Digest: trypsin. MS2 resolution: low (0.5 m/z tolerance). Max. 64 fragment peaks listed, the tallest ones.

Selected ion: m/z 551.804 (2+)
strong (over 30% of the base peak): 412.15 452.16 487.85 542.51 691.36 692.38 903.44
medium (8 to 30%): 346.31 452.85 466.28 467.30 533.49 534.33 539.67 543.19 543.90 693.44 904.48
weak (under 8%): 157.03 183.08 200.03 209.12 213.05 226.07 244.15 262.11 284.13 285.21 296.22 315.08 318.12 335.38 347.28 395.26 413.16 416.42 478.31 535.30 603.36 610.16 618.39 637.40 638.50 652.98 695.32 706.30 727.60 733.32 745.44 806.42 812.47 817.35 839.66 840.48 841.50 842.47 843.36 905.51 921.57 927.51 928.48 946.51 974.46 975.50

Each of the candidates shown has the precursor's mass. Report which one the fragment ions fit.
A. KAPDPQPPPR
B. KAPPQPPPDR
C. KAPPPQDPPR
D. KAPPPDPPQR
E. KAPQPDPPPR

(A)
Compare the matched b and y ions: 13 for A, 8 for B, 8 for C, 7 for D and 11 for E.

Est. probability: 99%
Annotation: y4 at 466.28, y6 at 691.36, y6^2 at 346.31, y7 at 806.42, y8 at 903.44, y8^2 at 452.16, y9 at 974.46, y9^2 at 487.85, b2 at 200.03, b4 at 412.15, b6 at 637.40, b9 at 928.48, y1-H2O at 157.03, b2-NH3 at 183.08, precursor-H2O^2 at 542.51, b4+i at 413.16, y4+i at 467.30, b6+i at 638.50, y6+i at 692.38, y8+i at 904.48, y9+i at 975.50